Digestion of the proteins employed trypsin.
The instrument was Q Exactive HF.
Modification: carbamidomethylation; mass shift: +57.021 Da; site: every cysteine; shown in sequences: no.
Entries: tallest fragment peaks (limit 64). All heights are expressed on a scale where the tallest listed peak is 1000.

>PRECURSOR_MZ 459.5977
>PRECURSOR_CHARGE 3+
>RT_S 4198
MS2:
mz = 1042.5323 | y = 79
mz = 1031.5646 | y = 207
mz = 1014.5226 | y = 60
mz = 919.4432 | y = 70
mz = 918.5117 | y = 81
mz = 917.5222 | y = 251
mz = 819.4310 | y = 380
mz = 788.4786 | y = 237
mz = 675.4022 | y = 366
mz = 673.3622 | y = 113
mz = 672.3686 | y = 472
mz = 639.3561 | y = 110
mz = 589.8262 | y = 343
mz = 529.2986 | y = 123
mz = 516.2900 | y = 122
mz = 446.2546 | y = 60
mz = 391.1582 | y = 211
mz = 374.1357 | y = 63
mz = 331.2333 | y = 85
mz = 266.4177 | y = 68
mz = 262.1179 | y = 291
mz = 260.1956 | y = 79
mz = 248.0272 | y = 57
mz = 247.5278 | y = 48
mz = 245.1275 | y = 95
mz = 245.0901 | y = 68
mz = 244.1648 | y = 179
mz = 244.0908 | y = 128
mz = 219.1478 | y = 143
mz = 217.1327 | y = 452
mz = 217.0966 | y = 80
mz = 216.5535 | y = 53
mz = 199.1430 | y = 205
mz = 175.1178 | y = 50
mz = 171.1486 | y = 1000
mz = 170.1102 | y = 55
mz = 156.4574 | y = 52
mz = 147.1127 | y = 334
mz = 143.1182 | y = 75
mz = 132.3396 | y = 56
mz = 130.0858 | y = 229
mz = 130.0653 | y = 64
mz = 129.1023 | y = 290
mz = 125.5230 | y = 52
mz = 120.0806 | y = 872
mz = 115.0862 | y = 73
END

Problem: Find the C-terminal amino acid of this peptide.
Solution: Lysine, i.e. K.

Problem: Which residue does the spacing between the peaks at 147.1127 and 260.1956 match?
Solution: The observed gap, 113.0829, agrees with the residue mass of leucine or isoleucine (L/I), 113.0841.

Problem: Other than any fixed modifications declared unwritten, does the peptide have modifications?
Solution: No, none to report.

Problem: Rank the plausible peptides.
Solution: VVFNEITKDAIK
Certainty: very high

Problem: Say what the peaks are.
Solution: 171.1486 = a2, 120.0806 = immonium F, 675.4022 = y6, 589.8262 = y10^2, 147.1127 = y1, 262.1179 = FN internal, 129.1023 = y1-H2O, 917.5222 = y8, 788.4786 = y7, 130.0858 = y1-NH3, 391.1582 = FNE internal, 1031.5646 = y9, 199.1430 = b2, 244.0908 = NE internal, 516.2900 = y9^2, 639.3561 = y11^2, 331.2333 = y3, 260.1956 = y2, 446.2546 = y4

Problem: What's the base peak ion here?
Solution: Identity of m/z 171.1486: a2 - the first 2 residues (VV), charge 1+, minus CO.

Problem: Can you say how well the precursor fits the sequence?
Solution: The calculated m/z comes out at 459.5976, for an error of +0.1 ppm.